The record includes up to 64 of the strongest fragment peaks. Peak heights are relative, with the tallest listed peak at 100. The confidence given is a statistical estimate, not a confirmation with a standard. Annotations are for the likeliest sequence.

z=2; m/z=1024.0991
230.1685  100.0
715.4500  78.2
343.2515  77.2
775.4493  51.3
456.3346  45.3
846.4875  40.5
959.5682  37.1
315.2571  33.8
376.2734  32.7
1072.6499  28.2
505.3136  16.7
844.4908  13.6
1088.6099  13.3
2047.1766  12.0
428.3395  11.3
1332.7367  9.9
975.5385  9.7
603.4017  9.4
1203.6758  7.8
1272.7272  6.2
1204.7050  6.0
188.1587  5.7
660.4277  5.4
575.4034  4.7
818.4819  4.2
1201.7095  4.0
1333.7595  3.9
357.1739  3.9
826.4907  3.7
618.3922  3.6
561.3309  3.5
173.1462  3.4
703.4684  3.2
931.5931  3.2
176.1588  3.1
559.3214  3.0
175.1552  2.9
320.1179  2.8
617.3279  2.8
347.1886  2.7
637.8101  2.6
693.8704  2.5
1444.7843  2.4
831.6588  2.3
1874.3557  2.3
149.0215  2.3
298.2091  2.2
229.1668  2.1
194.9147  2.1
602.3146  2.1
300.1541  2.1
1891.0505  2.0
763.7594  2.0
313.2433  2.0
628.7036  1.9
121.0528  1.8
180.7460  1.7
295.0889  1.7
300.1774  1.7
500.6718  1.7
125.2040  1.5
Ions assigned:
376.2734 → y1
505.3136 → y2
618.3922 → y3
715.4500 → y4
844.4908 → y5
975.5385 → y6
1088.6099 → y7
1201.7095 → y8
1272.7272 → y9
1444.7843 → y11
343.2515 → b1
456.3346 → b2
603.4017 → b3
660.4277 → b4
775.4493 → b5
846.4875 → b6
959.5682 → b7
1072.6499 → b8
1332.7367 → b10
826.4907 → y5-H2O
315.2571 → a1
428.3395 → a2
575.4034 → a3
2047.1766 → p
298.2091 → int. ALL
300.1541 → int. DAL
357.1739 → int. GDAL
230.1685 → whole tag
Leading candidate: [TMT6plex]-LIFGDALLMEPLEK[TMT6plex]
Match confidence: 0.99
Alternative assignments: none found
Mods: a TMT 6/10/11-plex tag on the N-terminus and a TMT 6/10/11-plex tag on K14
Formula: C90[13C]8H161N17[15N]2O25S
Calculated monoisotopic mass: 2046.1841 Da
Precursor mass error: -0.2 ppm
Intensity explained: 87%
Residues whose order the peaks leave open: none

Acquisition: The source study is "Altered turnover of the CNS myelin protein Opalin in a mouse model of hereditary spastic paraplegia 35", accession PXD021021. Sample: Mus musculus. Experimental condition: material: brain myelin; mixed conditions: wild type and FA2H knockout at 6, 13 and 17 months. Peptides were produced with trypsin as the protease. The mass spectrometer used for acquisition was LTQ Orbitrap Velos. The software merged each recognised isotope cluster into one peak at charge 1.